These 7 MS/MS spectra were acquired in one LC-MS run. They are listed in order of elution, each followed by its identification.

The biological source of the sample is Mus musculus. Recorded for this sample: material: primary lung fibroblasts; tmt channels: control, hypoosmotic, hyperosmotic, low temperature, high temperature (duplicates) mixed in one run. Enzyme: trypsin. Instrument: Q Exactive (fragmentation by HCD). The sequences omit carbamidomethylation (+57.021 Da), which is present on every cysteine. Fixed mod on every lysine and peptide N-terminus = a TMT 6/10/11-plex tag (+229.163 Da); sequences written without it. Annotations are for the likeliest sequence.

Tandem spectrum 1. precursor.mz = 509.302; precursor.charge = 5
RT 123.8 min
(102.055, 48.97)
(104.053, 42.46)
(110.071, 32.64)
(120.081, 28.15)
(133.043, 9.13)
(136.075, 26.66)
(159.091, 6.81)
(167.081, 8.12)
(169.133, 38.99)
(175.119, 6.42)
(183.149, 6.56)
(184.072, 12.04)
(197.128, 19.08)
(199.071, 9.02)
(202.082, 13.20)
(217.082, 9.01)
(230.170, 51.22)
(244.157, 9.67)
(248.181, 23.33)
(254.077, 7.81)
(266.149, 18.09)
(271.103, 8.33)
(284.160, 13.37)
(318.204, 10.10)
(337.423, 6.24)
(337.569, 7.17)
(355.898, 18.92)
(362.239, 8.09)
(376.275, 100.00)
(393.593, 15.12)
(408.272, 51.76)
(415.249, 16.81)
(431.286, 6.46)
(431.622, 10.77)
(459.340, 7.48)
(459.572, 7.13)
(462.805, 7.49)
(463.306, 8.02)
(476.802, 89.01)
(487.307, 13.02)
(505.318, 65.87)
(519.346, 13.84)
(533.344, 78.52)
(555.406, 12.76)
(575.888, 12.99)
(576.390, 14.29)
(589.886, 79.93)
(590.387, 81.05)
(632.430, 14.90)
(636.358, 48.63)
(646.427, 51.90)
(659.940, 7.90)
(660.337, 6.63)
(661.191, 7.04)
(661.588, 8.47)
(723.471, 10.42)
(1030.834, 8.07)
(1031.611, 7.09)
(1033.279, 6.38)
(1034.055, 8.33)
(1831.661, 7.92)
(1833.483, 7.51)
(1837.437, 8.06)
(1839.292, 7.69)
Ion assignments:
- 102.055: immonium E
- 104.053: immonium M
- 110.071: immonium H
- 169.133: PV-28 internal
- 184.072: SN-18 internal
- 197.128: PV internal
- 199.071: SE-18 internal
- 202.082: SN internal
- 217.082: SE internal
- 230.170: cleaved tag
- 244.157: y2-18(2+)
- 266.149: PVS-18 internal
- 284.160: PVS internal
- 318.204: b4(3+)
- 355.898: b5(3+)
- 376.275: y1
- 393.593: b6(3+)
- 408.272: b3(2+)
- 431.286: b7(3+)
- 431.622: b7(3+) M+1
- 476.802: b4(2+)
- 487.307: y2-18
- 505.318: y2
- 533.344: b5(2+)
- 589.886: b6(2+)
- 590.387: b6(2+) M+1
- 636.358: y3
- 646.427: b7(2+)
First choice: LKDHLLIPVSNSEMEK at M+2
Estimated probability: 98%
Modified residues: only the fixed ones

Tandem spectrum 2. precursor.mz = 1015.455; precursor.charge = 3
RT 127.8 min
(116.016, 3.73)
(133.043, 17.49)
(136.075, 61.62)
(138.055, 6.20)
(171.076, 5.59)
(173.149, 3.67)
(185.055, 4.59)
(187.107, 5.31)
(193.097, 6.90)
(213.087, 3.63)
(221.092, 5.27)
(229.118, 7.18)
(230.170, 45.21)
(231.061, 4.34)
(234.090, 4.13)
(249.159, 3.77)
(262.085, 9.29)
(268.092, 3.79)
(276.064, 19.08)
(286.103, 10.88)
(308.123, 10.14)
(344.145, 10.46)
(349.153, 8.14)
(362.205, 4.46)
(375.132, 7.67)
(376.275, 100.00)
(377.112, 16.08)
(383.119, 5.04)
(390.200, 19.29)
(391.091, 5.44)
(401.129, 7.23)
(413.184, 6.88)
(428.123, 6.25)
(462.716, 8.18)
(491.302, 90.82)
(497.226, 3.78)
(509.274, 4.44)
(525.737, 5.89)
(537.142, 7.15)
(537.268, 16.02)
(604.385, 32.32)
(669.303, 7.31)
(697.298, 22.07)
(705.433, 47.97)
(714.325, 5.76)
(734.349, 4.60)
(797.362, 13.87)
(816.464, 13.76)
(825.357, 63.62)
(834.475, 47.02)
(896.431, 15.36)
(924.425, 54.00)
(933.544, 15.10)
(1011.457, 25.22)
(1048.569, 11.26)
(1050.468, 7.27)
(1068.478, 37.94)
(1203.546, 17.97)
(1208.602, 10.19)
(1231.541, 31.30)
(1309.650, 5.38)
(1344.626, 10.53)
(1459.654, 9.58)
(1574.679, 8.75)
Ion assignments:
- 133.043: immonium C(cam)
- 136.075: immonium Y
- 187.107: VS internal
- 193.097: GY-28 internal
- 221.092: GY internal
- 229.118: LD internal
- 230.170: cleaved tag
- 231.061: DD internal
- 234.090: CT-28 internal
- 262.085: CT internal
- 276.064: DC internal
- 308.123: SGY internal
- 344.145: LDD internal
- 362.205: a1
- 375.132: CDV internal
- 376.275: y1
- 377.112: DCT internal
- 390.200: b1
- 391.091: DDC internal
- 491.302: y2
- 509.274: a2
- 537.142: DCTC internal
- 537.268: b2
- 604.385: y3
- 669.303: a3
- 697.298: b3
- 705.433: y4
- 797.362: a4
- 816.464: y5-18
- 825.357: b4
- 834.475: y5
- 896.431: a5
- 924.425: b5
- 933.544: y6
- 1011.457: b6
- 1048.569: y7
- 1050.468: b7-18
- 1068.478: b7
- 1203.546: a8
- 1208.602: y8
- 1231.541: b8
- 1309.650: y9
- 1344.626: b9
- 1459.654: b10
- 1574.679: b11
First choice: CFCQVSGYLDDCTCDVETIDK at M+1
Estimated probability: 99%
Modified residues: only the fixed ones

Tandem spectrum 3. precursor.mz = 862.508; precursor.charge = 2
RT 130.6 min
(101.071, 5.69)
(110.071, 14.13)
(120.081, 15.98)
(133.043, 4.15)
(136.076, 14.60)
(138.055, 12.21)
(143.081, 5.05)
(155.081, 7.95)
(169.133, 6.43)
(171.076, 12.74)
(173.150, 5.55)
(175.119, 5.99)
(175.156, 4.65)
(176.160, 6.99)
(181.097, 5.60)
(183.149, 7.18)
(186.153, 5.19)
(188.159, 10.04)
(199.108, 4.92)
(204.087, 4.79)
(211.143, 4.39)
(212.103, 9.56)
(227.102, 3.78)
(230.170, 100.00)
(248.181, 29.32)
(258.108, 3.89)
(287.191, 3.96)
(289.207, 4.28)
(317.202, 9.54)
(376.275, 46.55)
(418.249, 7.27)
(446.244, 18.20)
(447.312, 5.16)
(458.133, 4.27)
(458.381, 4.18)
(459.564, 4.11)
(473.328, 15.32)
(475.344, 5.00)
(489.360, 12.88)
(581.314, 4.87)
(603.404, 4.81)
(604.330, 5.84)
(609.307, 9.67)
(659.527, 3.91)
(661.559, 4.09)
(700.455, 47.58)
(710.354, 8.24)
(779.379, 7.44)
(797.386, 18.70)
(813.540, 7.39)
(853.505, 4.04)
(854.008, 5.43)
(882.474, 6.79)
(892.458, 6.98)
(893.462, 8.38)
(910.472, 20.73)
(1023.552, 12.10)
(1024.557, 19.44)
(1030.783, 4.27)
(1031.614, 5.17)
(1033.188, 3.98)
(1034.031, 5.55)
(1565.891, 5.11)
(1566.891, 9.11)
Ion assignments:
- 136.076: immonium Y
- 230.170: cleaved tag
- 289.207: a1
- 317.202: b1
- 376.275: y1
- 418.249: a2
- 446.244: b2
- 489.360: y2
- 581.314: a3
- 603.404: y3
- 609.307: b3
- 700.455: y4
- 710.354: b4
- 779.379: b5-18
- 797.386: b5
- 813.540: y5
- 882.474: a6
- 892.458: b6-18
- 893.462: b6-18 M+1
- 910.472: b6
- 1023.552: b7
- 1024.557: b7 M+1
First choice: SEYTSLLPNLK at M+1
Estimated probability: 99%
Modified residues: only the fixed ones

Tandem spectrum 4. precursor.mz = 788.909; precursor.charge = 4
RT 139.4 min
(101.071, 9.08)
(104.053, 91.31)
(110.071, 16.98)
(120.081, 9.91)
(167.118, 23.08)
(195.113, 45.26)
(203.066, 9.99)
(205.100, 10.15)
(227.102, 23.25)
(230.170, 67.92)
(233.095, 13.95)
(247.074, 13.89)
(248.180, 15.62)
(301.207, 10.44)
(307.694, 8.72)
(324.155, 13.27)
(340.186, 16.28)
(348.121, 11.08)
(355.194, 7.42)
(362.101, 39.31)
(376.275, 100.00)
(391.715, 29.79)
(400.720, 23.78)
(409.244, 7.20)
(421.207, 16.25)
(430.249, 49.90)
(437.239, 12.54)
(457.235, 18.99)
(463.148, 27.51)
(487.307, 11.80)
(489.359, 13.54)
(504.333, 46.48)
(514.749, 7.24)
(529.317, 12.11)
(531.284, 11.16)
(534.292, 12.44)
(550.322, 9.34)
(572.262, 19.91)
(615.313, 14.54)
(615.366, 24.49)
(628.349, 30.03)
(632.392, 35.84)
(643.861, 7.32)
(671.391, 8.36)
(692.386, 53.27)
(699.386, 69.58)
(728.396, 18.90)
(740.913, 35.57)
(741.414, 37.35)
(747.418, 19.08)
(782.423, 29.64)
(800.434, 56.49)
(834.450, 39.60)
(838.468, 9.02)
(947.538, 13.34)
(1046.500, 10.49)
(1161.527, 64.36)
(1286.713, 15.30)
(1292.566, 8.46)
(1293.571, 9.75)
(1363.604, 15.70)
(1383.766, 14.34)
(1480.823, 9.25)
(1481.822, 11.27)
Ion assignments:
- 101.071: immonium Q
- 104.053: immonium M
- 167.118: PP-28 internal
- 195.113: PP internal
- 203.066: SD internal
- 205.100: TM-28 internal
- 227.102: EP internal
- 230.170: cleaved tag
- 233.095: TM internal
- 247.074: MD internal
- 301.207: b1
- 324.155: PPE internal
- 340.186: PEL internal
- 348.121: TMD internal
- 362.101: MDD internal
- 376.275: y1
- 421.207: PPPE internal
- 430.249: b2
- 437.239: PPEL internal
- 463.148: TMDD internal
- 487.307: y2-17
- 504.333: y2
- 534.292: PPPEL internal
- 550.322: PPELL internal
- 615.313: PPPPPE internal
- 615.366: y3-17
- 628.349: b4
- 632.392: y3
- 643.861: y9(2+)
- 671.391: a5
- 692.386: y10(2+)
- 699.386: b5
- 740.913: y11(2+)
- 741.414: y11(2+) M+1
- 747.418: y4
- 782.423: b6-18
- 800.434: b6
- 834.450: y5
- 947.538: y6
- 1046.500: b8
- 1161.527: b9
- 1286.713: y9
- 1292.566: b10
- 1293.571: b10 M+1
- 1363.604: b11
- 1383.766: y10
- 1480.823: y11
- 1481.822: y11 M+1
First choice: AEPTATMDDMALPPPPPELLSDQQK at M+2
Estimated probability: 99%
Modified residues: only the fixed ones

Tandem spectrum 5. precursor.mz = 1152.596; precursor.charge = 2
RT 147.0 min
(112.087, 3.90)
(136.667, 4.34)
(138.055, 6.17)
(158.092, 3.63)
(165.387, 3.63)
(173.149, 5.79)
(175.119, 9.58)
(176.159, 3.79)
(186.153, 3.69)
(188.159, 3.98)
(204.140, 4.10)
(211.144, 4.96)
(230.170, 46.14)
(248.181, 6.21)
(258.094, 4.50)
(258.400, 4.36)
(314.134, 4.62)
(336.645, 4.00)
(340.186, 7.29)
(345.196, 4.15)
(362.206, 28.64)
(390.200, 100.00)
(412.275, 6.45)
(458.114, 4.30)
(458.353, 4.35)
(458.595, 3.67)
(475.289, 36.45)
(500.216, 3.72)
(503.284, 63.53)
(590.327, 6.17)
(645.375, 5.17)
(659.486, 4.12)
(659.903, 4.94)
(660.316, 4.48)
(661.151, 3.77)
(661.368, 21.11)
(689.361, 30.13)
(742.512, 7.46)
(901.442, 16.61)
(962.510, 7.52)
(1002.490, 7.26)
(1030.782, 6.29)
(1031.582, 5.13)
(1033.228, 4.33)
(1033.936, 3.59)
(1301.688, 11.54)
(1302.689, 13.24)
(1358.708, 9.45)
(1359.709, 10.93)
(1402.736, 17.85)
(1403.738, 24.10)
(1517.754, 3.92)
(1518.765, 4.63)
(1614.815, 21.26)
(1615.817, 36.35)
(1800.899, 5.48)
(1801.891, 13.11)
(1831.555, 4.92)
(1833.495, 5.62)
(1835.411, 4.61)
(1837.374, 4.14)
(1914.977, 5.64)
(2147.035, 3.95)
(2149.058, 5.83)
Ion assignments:
- 112.087: immonium R-17
- 158.092: y1-17
- 175.119: y1
- 211.144: PL internal
- 230.170: cleaved tag
- 314.134: PDT internal
- 340.186: PLE internal
- 362.206: a1
- 390.200: b1
- 475.289: a2
- 500.216: WPDT internal
- 503.284: b2
- 590.327: y6
- 661.368: a3
- 689.361: b3
- 901.442: b5
- 962.510: y9
- 1002.490: b6
- 1301.688: y12
- 1302.689: y12 M+1
- 1402.736: y13
- 1403.738: y13 M+1
- 1517.754: y14
- 1518.765: y14 M+1
- 1800.899: b13
- 1801.891: b13 M+1
First choice: CIWPDTPLECIVSLGTGR at M+1
Estimated probability: 99%
Modified residues: only the fixed ones

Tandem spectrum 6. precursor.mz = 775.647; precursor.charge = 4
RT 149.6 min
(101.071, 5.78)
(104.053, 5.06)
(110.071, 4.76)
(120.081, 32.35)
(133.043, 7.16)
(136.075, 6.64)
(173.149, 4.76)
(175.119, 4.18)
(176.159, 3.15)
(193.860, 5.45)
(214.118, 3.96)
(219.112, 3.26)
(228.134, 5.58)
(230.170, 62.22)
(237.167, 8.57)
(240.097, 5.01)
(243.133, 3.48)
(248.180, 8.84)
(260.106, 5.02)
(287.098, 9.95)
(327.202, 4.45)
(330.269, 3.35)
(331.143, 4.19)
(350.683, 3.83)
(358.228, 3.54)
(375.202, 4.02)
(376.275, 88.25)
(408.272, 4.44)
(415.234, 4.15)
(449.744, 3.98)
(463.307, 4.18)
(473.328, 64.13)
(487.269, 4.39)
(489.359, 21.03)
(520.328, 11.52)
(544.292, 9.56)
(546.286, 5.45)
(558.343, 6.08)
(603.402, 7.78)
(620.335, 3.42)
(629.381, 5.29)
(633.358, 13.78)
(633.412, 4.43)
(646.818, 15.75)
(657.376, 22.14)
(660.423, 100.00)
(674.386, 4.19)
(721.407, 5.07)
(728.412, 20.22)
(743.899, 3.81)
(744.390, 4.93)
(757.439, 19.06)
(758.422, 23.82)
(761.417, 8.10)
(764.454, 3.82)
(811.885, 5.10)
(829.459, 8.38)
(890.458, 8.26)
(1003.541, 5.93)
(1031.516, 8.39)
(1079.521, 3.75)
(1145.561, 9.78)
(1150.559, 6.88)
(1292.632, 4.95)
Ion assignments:
- 101.071: immonium Q
- 104.053: immonium M
- 120.081: immonium F
- 133.043: immonium C(cam)
- 214.118: NV internal
- 219.112: AF internal
- 228.134: LN internal
- 230.170: cleaved tag
- 237.167: y2(2+)
- 243.133: LE internal
- 260.106: MQ internal
- 327.202: LNV internal
- 331.143: MQA internal
- 358.228: b1
- 375.202: FLN internal
- 376.275: y1
- 473.328: y2
- 487.269: b2
- 544.292: b3
- 629.381: a4
- 633.358: y3
- 657.376: b4
- 728.412: b5
- 744.390: y4-17
- 761.417: y4
- 829.459: b6
- 890.458: y5
- 1003.541: y6
- 1031.516: b8
- 1145.561: b9
- 1292.632: b10
First choice: QEGIATSDNFMQAFLNVLEQCPK at M+1
Estimated probability: 95%
Modified residues: only the fixed ones

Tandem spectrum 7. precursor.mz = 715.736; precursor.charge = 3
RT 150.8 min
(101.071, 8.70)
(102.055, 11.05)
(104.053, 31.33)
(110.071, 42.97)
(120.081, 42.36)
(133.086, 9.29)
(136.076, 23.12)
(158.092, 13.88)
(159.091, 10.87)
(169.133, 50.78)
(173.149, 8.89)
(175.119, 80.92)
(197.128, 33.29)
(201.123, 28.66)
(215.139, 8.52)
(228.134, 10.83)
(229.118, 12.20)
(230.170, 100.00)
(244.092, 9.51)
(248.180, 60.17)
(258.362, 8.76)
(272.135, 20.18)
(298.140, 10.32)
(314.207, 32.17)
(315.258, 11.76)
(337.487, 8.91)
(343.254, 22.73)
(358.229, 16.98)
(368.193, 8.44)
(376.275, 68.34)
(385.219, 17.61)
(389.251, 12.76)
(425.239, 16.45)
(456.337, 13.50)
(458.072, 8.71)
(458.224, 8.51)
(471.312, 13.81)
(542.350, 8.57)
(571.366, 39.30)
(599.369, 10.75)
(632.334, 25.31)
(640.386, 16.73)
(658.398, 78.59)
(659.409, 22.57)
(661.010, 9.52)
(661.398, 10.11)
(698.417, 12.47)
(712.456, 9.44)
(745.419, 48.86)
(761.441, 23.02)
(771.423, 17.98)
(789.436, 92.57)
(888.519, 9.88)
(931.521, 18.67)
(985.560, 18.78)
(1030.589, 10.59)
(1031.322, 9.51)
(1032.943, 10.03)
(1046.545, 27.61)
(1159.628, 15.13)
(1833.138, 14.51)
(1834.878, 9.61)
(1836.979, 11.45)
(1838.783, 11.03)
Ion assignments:
- 102.055: immonium E
- 104.053: immonium M
- 158.092: y1-17
- 175.119: y1
- 230.170: cleaved tag
- 315.258: a1
- 343.254: b1
- 389.251: y3
- 425.239: PVLD internal
- 456.337: b2
- 458.224: LNET internal
- 571.366: b3
- 632.334: y5
- 640.386: b4-18
- 658.398: b4
- 745.419: y6
- 761.441: a5
- 771.423: b5-18
- 789.436: b5
- 931.521: y8
- 985.560: b7
- 1046.545: y9
- 1159.628: y10
First choice: ILDSMPVLDSVLNETLR at M+1
Estimated probability: 99%
Modified residues: only the fixed ones